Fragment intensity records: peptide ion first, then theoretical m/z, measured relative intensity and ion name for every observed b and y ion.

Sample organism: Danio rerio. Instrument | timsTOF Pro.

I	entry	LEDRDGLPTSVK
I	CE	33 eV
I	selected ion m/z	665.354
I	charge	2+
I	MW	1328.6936
# m/z (Th), INTENSITY, annotation
246.181, 52, y2
333.213, 47, y3
358.161, 45, b3
434.261, 36, y4
514.262, 52, b4
531.314, 100, y5
629.289, 12, b5
644.398, 21, y6
686.310, 18, b6
701.419, 9, y7
799.394, 55, b7
816.446, 8, y8
896.447, 21, b8
997.495, 10, b9
1084.527, 18, b10
1087.574, 19, y10
1183.595, 22, b11

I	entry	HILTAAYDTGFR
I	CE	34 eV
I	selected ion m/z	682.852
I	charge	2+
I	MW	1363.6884
# m/z (Th), INTENSITY, annotation
251.150, 17, b2
322.187, 13, y2
364.234, 26, b3
379.209, 14, y3
465.282, 25, b4
480.257, 100, y4
536.319, 21, b5
595.283, 13, y5
607.356, 20, b6
758.347, 43, y6
770.420, 6, b7
829.384, 39, y7
885.446, 21, b8
900.421, 64, y8
986.494, 3, b9
1001.469, 45, y9
1043.516, 12, b10
1114.553, 98, y10
1190.584, 11, b11
1227.637, 26, y11

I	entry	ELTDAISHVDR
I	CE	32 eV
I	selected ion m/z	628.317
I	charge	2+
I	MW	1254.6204
# m/z (Th), INTENSITY, annotation
344.182, 16, b3
389.214, 47, y3
459.209, 16, b4
526.273, 34, y4
530.246, 34, b5
613.305, 84, y5
726.389, 74, y6
797.426, 45, y7
912.453, 100, y8

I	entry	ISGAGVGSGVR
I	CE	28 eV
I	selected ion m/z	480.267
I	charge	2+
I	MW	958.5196
# m/z (Th), INTENSITY, annotation
258.145, 67, b3
386.203, 65, b5
418.241, 71, y4
475.262, 64, y5
485.272, 100, b6
574.331, 51, y6
631.352, 64, y7
702.389, 50, y8
759.411, 97, y9
785.415, 57, b10
846.443, 69, y10

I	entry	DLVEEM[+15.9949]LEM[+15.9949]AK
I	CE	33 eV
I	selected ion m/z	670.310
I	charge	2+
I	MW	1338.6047
# m/z (Th), INTENSITY, annotation
229.118, 67, b2
328.187, 70, b3
365.185, 56, y3
457.229, 17, b4
494.228, 89, y4
586.272, 83, b5
607.312, 70, y5
733.307, 77, b6
754.347, 100, y6
883.390, 15, y7
1012.433, 82, y8
1111.501, 41, y9

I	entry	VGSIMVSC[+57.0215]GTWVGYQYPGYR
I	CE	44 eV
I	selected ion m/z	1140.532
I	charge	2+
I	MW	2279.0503
# m/z (Th), INTENSITY, annotation
357.213, 30, b4
395.204, 32, y3
488.254, 19, b5
492.257, 100, y4
587.322, 27, b6
655.320, 28, y5
674.354, 16, b7
783.378, 41, y6
834.385, 22, b8
891.406, 20, b9
946.442, 11, y7
992.454, 6, b10
1003.463, 34, y8
1102.532, 17, y9
1178.533, 30, b11

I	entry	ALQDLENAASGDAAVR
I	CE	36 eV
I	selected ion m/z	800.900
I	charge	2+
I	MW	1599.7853
# m/z (Th), INTENSITY, annotation
274.187, 66, y2
313.187, 53, b3
345.224, 39, y3
416.262, 47, y4
428.214, 43, b4
531.289, 46, y5
541.298, 100, b5
588.310, 36, y6
670.341, 21, b6
675.342, 21, y7
746.379, 46, y8
784.384, 28, b7
817.416, 42, y9
855.421, 34, b8
926.458, 9, b9
931.459, 28, y10
1060.502, 8, y11
1173.586, 21, y12
1288.613, 8, y13
1416.671, 20, y14

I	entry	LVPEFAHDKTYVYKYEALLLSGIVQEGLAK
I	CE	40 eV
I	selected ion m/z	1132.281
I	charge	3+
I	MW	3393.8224
# m/z (Th), INTENSITY, annotation
331.234, 40, y3
388.255, 33, y4
517.298, 22, y5
645.357, 18, y6
744.425, 39, y7
846.443, 23, b14++
857.509, 7, y8
909.446, 23, b8
914.531, 60, y9
916.530, 6, y17++
927.975, 27, b15++
992.496, 39, b16++
998.062, 18, y18++
1001.563, 30, y10
1028.015, 27, b17++
1037.542, 32, b9
1084.557, 31, b18++
1114.647, 28, y11
1141.099, 100, b19++
1197.641, 27, b20++
1227.731, 27, y12
1241.157, 36, b21++
1269.668, 9, b22++
1326.210, 32, b23++
1340.815, 27, y13
1375.744, 29, b24++
1439.773, 8, b25++
1504.294, 27, b26++

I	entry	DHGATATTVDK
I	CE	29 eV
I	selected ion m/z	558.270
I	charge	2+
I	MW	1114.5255
# m/z (Th), INTENSITY, annotation
253.093, 8, b2
262.140, 42, y2
310.115, 68, b3
361.208, 41, y3
381.152, 51, b4
462.256, 57, y4
482.199, 35, b5
553.237, 20, b6
563.304, 25, y5
634.341, 46, y6
654.284, 36, b7
735.388, 32, y7
755.332, 15, b8
806.425, 7, y8
854.400, 31, b9
863.447, 100, y9
969.427, 17, b10

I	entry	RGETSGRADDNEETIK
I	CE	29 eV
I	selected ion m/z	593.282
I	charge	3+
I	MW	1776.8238
# m/z (Th), INTENSITY, annotation
260.197, 59, y2
361.245, 26, y3
408.210, 44, b8++
444.220, 48, b4
465.723, 60, b9++
523.237, 55, b10++
531.252, 72, b5
580.258, 51, b11++
588.274, 36, b6
644.779, 82, b12++
709.301, 60, b13++
733.373, 47, y6
759.824, 62, b14++
815.412, 100, b8
816.366, 45, b15++
848.400, 10, y7

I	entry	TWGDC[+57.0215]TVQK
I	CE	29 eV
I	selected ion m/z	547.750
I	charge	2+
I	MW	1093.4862
# m/z (Th), INTENSITY, annotation
275.171, 54, y2
288.134, 51, b2
374.240, 36, y3
460.183, 16, b4
475.287, 44, y4
635.318, 43, y5
750.345, 46, y6
807.367, 100, y7
993.446, 19, y8

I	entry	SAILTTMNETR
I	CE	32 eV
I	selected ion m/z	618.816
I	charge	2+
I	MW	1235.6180
# m/z (Th), INTENSITY, annotation
272.160, 47, b3
276.167, 29, y2
385.245, 13, b4
405.209, 36, y3
486.292, 33, b5
519.252, 35, y4
587.340, 8, b6
650.293, 52, y5
751.340, 73, y6
832.423, 13, b8
852.388, 100, y7
965.472, 68, y8
1078.556, 21, y9

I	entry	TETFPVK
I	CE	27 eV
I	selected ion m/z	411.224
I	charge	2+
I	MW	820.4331
# m/z (Th), INTENSITY, annotation
231.098, 29, b2
246.181, 32, y2
332.145, 12, b3
343.234, 100, y3
479.214, 49, b4
490.302, 24, y4
591.350, 18, y5
720.393, 8, y6